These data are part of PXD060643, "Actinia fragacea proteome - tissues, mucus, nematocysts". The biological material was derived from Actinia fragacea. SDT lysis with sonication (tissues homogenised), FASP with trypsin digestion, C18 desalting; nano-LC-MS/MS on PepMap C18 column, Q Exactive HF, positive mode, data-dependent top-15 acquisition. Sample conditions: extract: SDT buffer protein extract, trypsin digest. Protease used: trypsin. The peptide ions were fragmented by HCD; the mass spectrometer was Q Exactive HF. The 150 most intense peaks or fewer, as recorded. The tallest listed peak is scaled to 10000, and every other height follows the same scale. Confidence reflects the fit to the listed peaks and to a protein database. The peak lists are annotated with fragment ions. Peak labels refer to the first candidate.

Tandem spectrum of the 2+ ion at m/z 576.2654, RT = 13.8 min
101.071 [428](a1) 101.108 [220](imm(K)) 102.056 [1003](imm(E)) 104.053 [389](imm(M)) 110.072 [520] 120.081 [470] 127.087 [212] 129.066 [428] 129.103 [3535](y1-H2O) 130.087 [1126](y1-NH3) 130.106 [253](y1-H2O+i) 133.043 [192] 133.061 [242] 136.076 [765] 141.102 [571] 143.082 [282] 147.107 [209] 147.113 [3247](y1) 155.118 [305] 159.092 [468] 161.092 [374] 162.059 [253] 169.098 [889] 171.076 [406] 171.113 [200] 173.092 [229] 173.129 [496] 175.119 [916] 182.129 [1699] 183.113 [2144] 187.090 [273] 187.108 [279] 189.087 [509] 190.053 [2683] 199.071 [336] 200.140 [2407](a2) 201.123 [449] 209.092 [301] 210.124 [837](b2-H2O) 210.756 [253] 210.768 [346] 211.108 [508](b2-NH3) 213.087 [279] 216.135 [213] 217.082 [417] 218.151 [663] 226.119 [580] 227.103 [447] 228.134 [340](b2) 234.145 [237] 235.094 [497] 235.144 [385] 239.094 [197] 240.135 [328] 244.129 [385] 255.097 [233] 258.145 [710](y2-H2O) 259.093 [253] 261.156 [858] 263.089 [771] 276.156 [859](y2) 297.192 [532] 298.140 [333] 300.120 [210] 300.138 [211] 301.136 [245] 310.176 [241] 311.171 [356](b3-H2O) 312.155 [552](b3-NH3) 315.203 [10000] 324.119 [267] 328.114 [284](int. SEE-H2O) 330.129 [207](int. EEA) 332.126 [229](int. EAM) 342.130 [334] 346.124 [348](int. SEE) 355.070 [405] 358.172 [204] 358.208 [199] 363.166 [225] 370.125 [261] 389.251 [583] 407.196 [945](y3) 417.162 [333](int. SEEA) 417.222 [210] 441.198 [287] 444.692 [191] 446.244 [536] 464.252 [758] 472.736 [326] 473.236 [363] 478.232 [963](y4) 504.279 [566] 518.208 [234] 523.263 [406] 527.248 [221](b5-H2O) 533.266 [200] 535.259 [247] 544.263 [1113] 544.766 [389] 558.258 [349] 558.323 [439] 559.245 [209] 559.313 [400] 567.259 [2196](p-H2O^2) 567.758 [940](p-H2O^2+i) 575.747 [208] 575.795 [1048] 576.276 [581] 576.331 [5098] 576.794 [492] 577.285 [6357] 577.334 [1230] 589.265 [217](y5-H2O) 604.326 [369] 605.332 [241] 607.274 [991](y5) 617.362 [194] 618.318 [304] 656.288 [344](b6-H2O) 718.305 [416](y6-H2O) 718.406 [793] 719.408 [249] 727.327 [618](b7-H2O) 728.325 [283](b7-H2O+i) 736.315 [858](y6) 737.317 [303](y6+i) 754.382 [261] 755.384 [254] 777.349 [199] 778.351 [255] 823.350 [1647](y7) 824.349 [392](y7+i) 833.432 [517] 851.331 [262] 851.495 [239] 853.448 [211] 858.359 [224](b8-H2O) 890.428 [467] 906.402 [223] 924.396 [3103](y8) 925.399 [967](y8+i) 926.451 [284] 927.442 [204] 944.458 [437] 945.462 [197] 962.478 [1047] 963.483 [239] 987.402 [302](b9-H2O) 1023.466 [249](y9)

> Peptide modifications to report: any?
No, none.

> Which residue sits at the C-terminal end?
It is lysine (K).

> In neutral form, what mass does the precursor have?
1150.516 Da; that is (m/z − 1.00728) times 2.

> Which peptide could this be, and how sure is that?
QVTSEEAMEK, firm

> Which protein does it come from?
small monomeric GTPase (LOC116306705, A0A6P8IYQ7, Actinia tenebrosa), residues 133 to 142.

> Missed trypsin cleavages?
None were missed.

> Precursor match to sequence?
Error in ppm: -1.2 (calculated m/z 576.2661).